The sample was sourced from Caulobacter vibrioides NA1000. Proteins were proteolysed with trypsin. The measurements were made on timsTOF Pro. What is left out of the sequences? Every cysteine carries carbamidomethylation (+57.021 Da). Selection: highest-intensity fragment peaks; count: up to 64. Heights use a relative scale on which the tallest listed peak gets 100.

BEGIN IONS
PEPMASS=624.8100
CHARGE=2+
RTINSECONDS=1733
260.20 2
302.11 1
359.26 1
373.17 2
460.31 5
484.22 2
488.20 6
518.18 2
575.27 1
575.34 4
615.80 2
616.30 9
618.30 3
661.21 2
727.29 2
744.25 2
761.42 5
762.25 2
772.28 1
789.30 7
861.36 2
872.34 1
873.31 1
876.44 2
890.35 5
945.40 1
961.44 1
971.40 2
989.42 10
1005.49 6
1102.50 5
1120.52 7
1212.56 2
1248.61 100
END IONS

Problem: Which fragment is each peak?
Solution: 260.20 = y2 +IK | 359.26 = y3 +V | 460.31 = y4 +T | 575.34 = y5 +D | 761.42 = y6 +W | 876.44 = y7 +D | 1005.49 = y8 +E | 1120.52 = y9 +D | 373.17 = b3 +KDE | 488.20 = b4 +D | 789.30 = b6 +WD | 890.35 = b7 +T | 989.42 = b8 +V | 1102.50 = b9 +I | 772.28 = b6-NH3 | 872.34 = b7-H2O | 873.31 = b7-NH3 | 971.40 = b8-H2O | 615.80 = prec-H2O++ | 616.30 = prec-NH3++ | 1248.61 = prec | 302.11 = DW internal

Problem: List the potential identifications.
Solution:
1. KDEDWDTVIK (very high, 99%)

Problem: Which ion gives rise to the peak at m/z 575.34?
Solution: m/z 575.34: y5, the last 5 residues (DTVIK), charge 1+.

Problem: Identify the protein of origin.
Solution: 3-oxoacyl-[acyl-carrier-protein] reductase (CCNA_01747, A0A0H3C8Q3), residues 101 to 110.

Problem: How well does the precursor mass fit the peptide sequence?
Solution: We calculate m/z 624.8090, so the error is +1.7 ppm.

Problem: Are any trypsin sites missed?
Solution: n = 1; after K1.